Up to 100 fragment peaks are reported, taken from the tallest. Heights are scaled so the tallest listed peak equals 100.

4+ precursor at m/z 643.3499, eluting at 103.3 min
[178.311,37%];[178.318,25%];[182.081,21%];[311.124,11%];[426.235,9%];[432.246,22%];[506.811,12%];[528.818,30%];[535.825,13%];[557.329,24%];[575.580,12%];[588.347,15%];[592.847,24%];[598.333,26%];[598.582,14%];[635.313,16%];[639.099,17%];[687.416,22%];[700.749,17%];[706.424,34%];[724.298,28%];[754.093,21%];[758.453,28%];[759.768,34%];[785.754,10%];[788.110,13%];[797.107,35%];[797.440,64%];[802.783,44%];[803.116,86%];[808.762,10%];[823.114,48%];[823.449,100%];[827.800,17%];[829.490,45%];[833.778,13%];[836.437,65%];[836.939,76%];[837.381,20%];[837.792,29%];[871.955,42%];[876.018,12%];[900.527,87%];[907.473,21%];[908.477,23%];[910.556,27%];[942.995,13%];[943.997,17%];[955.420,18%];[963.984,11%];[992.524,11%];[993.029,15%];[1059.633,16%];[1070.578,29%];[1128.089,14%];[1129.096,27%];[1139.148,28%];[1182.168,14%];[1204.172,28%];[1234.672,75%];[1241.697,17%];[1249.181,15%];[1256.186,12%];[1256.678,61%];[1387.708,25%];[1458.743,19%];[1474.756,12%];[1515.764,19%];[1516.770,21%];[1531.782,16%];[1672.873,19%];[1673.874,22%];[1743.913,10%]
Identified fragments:
- 182.081: y1
- 311.124: y2
- 724.298: y6
- 837.381: y7
- 1474.756: y13
- 1531.782: y14
- 1387.708: z12
- 1458.743: z13
- 1515.764: z14
- 836.437: z15^2
- 871.955: z16^2
- 907.473: z17^2
- 942.995: z18^2
- 992.524: z19^2
- 1070.578: z20^2
- 1128.089: z21^2
- 823.114: z23^3
- 700.749: b21^3
- 754.093: b22^3
- 797.107: b23^3
- 432.246: c4
- 588.347: c5
- 687.416: c6
- 758.453: c7
- 829.490: c8
- 900.527: c9
- 528.818: c10^2
- 557.329: c11^2
- 592.847: c12^2
- 876.018: c17^2
- 706.424: c21^3
- 1139.148: c22^2
- 759.768: c22^3
- 802.783: c23^3
- 1516.770: z14+H
- 1672.873: z15+H
- 1743.913: z16+H
- 639.099: parent-NH3^4
- 797.440: b23^3 iso1
- 803.116: c23^3 iso1
- 823.449: z23^3 iso1
- 836.939: z15^2 iso1
- 993.029: z19^2 iso1
- 1673.874: z15+H iso1
Proposed sequence: SLVDRVAAARGAKPDLILGPVC[Carbamidomethyl]EY (prob. 0.99)
Modifications: carbamidomethylation on C22
Molecular formula: C113H188N32O34S
Calculated mass: 2569.3686 Da
Mass error: +0.7 ppm
Intensity explained: 69%
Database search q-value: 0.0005
Source protein: Atrial natriuretic peptide receptor 3 (NPR3, P17342)
Position in protein: 115-138
Species: Homo sapiens
Precursor neutral mass: 2569.370 Da
Order not fixed by the main ion series: L2-V3, K13-I17, G19-V21

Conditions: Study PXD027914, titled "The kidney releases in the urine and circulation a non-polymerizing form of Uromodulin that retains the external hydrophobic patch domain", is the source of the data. Sample from Homo sapiens. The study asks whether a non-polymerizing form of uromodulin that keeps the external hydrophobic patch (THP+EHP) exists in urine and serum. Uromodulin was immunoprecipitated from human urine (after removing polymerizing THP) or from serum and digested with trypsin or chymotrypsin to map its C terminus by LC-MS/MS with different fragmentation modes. Conditions of this sample: method: Orbitrap Fusion Lumos, chymotrypsin digest, EThcD. Protease used: chymotrypsin. These are EThcD spectra.